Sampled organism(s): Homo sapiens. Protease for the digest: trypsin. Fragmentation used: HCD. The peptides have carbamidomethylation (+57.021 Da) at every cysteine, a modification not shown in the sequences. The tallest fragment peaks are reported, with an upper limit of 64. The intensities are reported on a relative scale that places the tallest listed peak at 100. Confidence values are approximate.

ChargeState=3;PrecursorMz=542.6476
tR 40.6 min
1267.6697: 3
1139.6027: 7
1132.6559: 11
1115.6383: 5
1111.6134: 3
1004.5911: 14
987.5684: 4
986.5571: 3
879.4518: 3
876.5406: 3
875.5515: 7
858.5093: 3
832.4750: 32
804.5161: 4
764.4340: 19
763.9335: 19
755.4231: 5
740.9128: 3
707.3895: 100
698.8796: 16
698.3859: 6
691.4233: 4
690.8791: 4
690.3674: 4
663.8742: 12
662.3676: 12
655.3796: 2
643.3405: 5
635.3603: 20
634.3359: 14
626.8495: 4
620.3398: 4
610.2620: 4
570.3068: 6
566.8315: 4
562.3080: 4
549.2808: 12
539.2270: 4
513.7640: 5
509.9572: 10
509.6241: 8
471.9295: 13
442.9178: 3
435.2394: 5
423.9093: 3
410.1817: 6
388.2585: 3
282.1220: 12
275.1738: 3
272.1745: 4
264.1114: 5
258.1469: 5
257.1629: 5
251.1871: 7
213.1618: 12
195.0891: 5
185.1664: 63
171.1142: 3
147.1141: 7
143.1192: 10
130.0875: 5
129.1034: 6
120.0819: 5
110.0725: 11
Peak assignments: imm(H) (110.0725); imm(F) (120.0819); y1-H2O+ (129.1034); y1-NH3+ (130.0875); y1+ (147.1141); a2+ (185.1664); int GH (195.0891); b2+ (213.1618); y2-H2O+ (257.1629); y2-NH3+ (258.1469); int SGH-H2O (264.1114); y2+ (275.1738); int SGH (282.1220); y3+ (388.2585); int SGHQ (410.1817); y11+++ (442.9178); y12+++ (471.9295); y13+++ (509.6241); y13+++ isotope (509.9572); y9++ (566.8315); y10-NH3++ (626.8495); y10++ (635.3603); y11++ (663.8742); y12-H2O++ (698.3859); y12-NH3++ (698.8796); y12++ (707.3895); y13-NH3++ (755.4231); y13++ (763.9335); y13++ isotope (764.4340); y6+ (804.5161); y7+ (875.5515); y8-NH3+ (987.5684); y8+ (1004.5911); y9-NH3+ (1115.6383); y9+ (1132.6559)
Call: VISGHQEALRFLQK (confident)
Modified residues: none
Elemental formula: C73H120N22O20
Calculated mass: 1624.9049 Da
Mass error: +9.9 ppm
Intensity explained: 71%
Species: Homo sapiens
Residues the ladder does not order: L9-F11